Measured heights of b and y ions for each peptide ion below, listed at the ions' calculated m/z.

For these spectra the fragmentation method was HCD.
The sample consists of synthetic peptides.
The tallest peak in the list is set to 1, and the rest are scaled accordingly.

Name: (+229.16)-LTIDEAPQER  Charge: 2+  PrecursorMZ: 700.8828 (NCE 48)
```
175.119 | 1.00 [y1];
672.413 | 0.90 [b4];
343.254 | 0.61 [b1];
444.302 | 0.52 [b2];
600.310 | 0.50 [y5];
729.353 | 0.43 [y6];
801.456 | 0.40 [b5];
529.273 | 0.34 [y4];
304.162 | 0.15 [y2];
557.386 | 0.14 [b3];
872.493 | 0.11 [b6];
1058.511 | 0.05 [y9];
432.220 | 0.04 [y3];
844.380 | 0.04 [y7];
957.464 | 0.03 [y8]
```

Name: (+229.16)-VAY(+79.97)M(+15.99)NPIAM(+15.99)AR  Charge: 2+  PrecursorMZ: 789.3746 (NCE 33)
```
329.239 | 1.00 [b1];
175.119 | 0.38 [y1];
400.276 | 0.27 [b2];
904.384 | 0.25 [b5];
1114.521 | 0.25 [b7];
464.229 | 0.22 [y4];
246.156 | 0.21 [y2];
674.365 | 0.21 [y6];
643.305 | 0.16 [b3];
1249.510 | 0.14 [y10];
393.191 | 0.13 [y3];
788.408 | 0.09 [y7];
790.341 | 0.08 [b4]
```

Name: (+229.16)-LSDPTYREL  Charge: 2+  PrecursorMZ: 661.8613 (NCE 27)
```
545.313 | 1.00 [b3];
778.409 | 0.67 [y6];
531.793 | 0.08 [b7++];
343.254 | 0.05 [b1];
596.314 | 0.05 [b8++];
743.414 | 0.03 [b5];
980.468 | 0.02 [y8];
430.286 | 0.01 [b2];
906.477 | 0.01 [b6]
```

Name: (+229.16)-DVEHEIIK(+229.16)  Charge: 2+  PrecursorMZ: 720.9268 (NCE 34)
```
376.276 | 1.00 [y1];
345.197 | 0.85 [b1];
573.308 | 0.73 [b3];
489.360 | 0.58 [y2];
602.444 | 0.49 [y3];
839.410 | 0.48 [b5];
444.266 | 0.38 [b2];
731.486 | 0.35 [y4];
710.367 | 0.33 [b4];
868.545 | 0.28 [y5];
952.494 | 0.24 [b6];
420.208 | 0.13 [b5++];
1065.578 | 0.12 [b7];
997.588 | 0.10 [y6];
434.776 | 0.08 [y5++];
1096.656 | 0.08 [y7];
355.687 | 0.04 [b4++];
476.750 | 0.04 [b6++];
548.832 | 0.04 [y7++]
```

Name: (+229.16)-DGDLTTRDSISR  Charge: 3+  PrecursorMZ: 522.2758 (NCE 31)
```
524.791 | 1.00 [y9++];
517.246 | 0.64 [b3];
695.854 | 0.19 [b11++];
175.119 | 0.15 [y1];
610.815 | 0.14 [y11++];
630.330 | 0.13 [b4];
652.338 | 0.13 [b10++];
552.280 | 0.12 [b8++];
462.267 | 0.11 [y4];
577.294 | 0.09 [y5];
595.796 | 0.07 [b9++];
345.197 | 0.06 [b1];
731.377 | 0.05 [b5];
494.767 | 0.04 [b7++];
262.151 | 0.02 [y2];
375.235 | 0.02 [y3];
417.725 | 0.02 [y7++];
468.249 | 0.02 [y8++];
832.425 | 0.02 [b6];
582.304 | 0.01 [y10++]
```

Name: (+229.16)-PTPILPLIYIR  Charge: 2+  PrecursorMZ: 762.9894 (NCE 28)
```
428.271 | 1.00 [b2];
1097.708 | 0.62 [y9];
175.119 | 0.50 [y1];
751.492 | 0.37 [b5];
774.487 | 0.23 [y6];
1074.712 | 0.20 [b8];
961.628 | 0.14 [b7];
638.407 | 0.13 [b4];
1350.860 | 0.11 [b10];
1237.776 | 0.10 [b9];
1198.756 | 0.09 [y10];
451.266 | 0.06 [y3]
```

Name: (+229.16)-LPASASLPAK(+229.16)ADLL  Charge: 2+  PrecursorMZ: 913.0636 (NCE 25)
```
343.254 | 1.00 [b1];
790.974 | 0.55 [b12++];
1482.873 | 0.27 [y13];
956.598 | 0.24 [y7];
847.516 | 0.20 [b13++];
869.529 | 0.13 [b7];
741.940 | 0.12 [y13++];
697.942 | 0.09 [b10++];
733.461 | 0.06 [b11++];
511.344 | 0.05 [b3];
669.413 | 0.05 [b5];
756.445 | 0.04 [b6];
598.376 | 0.03 [b4];
788.508 | 0.03 [y5];
1156.714 | 0.03 [y9];
1069.682 | 0.02 [y8];
1227.751 | 0.02 [y10];
1314.783 | 0.02 [y11];
440.307 | 0.01 [b2];
1385.820 | 0.01 [y12]
```

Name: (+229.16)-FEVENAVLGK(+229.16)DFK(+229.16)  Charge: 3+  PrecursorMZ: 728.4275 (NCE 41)
```
523.344 | 1.00 [y2];
506.281 | 0.92 [b2];
376.276 | 0.49 [y1];
848.435 | 0.42 [b5];
377.239 | 0.41 [b1];
734.392 | 0.41 [b4];
919.472 | 0.41 [b6];
605.350 | 0.37 [b3];
638.371 | 0.27 [y3];
526.829 | 0.22 [y5++];
1018.541 | 0.19 [b7];
1052.651 | 0.18 [y5];
583.371 | 0.15 [y6++];
830.969 | 0.14 [b11++];
1165.734 | 0.13 [y6];
725.445 | 0.08 [y9++];
789.966 | 0.08 [y10++];
839.501 | 0.08 [y11++];
668.424 | 0.07 [y8++];
904.503 | 0.07 [b12++];
498.318 | 0.06 [y4++];
632.905 | 0.06 [y7++];
1131.625 | 0.06 [b8];
995.629 | 0.04 [y4];
1264.803 | 0.04 [y7];
773.456 | 0.03 [b10++];
904.022 | 0.02 [y12++]
```

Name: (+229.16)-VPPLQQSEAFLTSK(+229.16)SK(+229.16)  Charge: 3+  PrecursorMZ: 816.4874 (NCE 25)
```
1060.112 | 1.00 [y15++];
329.239 | 0.47 [b1];
1011.585 | 0.05 [y14++];
993.077 | 0.04 [b14++];
1008.645 | 0.04 [y5];
376.276 | 0.03 [y1];
463.308 | 0.03 [y2];
504.826 | 0.03 [y5++];
523.344 | 0.03 [b3];
636.428 | 0.03 [b4];
764.487 | 0.03 [b5];
670.421 | 0.02 [y8++];
906.517 | 0.02 [y12++];
907.598 | 0.02 [y4];
1036.593 | 0.02 [b15++];
1121.729 | 0.02 [y6];
426.291 | 0.01 [b2];
561.368 | 0.01 [y6++];
1108.620 | 0.01 [b8];
1179.657 | 0.01 [b9]
```

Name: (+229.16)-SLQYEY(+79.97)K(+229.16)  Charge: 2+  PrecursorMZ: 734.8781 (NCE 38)
```
317.202 | 1.00 [b1];
558.345 | 0.84 [b3];
430.286 | 0.62 [b2];
376.276 | 0.46 [y1];
619.305 | 0.37 [y2];
911.411 | 0.33 [y4];
850.451 | 0.31 [b5];
721.408 | 0.28 [b4];
748.348 | 0.15 [y3];
1152.554 | 0.08 [y6];
1093.480 | 0.07 [b6]
```

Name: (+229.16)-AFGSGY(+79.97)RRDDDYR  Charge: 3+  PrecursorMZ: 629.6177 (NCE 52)
```
338.182 | 1.00 [y2];
175.119 | 0.58 [y1];
301.207 | 0.22 [b1];
448.276 | 0.09 [b2];
505.297 | 0.08 [b3];
453.209 | 0.07 [y3];
649.351 | 0.05 [b5];
568.236 | 0.04 [y4];
592.329 | 0.04 [b4];
683.263 | 0.03 [y5]
```